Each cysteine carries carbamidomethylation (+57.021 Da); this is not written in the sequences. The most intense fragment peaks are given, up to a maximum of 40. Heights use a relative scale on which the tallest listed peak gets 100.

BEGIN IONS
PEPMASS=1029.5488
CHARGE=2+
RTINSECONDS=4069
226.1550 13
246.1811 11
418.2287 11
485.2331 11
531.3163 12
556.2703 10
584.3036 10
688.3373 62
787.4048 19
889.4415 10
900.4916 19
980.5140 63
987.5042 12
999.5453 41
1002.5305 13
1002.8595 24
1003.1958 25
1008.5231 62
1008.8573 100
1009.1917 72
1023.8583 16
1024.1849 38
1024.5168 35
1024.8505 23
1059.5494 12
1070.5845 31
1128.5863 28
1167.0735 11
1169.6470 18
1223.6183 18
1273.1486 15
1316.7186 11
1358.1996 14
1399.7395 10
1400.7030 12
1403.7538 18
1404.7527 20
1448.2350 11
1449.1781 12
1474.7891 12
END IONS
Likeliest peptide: VPSTAQASFVAPNASVIGDVK, good
Molecular formula: C91H148N24O30; Monoisotopic mass: 2057.0793 Da; Share of listed intensity explained: 23%; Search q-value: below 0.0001; Protein: Gamma carbonic anhydrase (Esi_0011_0163, D8LCQ8); Protein's organism: Ectocarpus siliculosus; Order taken from the database: V1-Q6, P12-V16, G18-D19, V20-K21
Marked peaks: {"246.1811": "y2", "418.2287": "y4", "485.2331": "int(PSTAQ)", "531.3163": "y5", "556.2703": "int(PSTAQA)", "584.3036": "b6", "889.4415": "b9", "999.5453": "y10", "1059.5494": "b11", "1070.5845": "y11", "1169.6470": "y12", "1316.7186": "y13", "1403.7538": "y14", "1474.7891": "y15"}
Likely co-fragmented peptide: KPM(ox)GLVLEEDERGNVYIVEIVPGSNASR/3 at m/z 1029.86, with b2 226.1550, y7 688.3373, y8 787.4048, y9 900.4916, y13 1404.7527

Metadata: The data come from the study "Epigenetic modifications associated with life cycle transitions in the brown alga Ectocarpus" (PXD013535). The biological source of the sample is Ectocarpus siliculosus. Conditions of this sample: strain: Ec32; material: histones from isolated nuclei; extract: acid-extracted histones, SDS-PAGE gel band, protease digest. Digestion: trypsin. MS/MS on Q Exactive HF-X, fragmentation by HCD.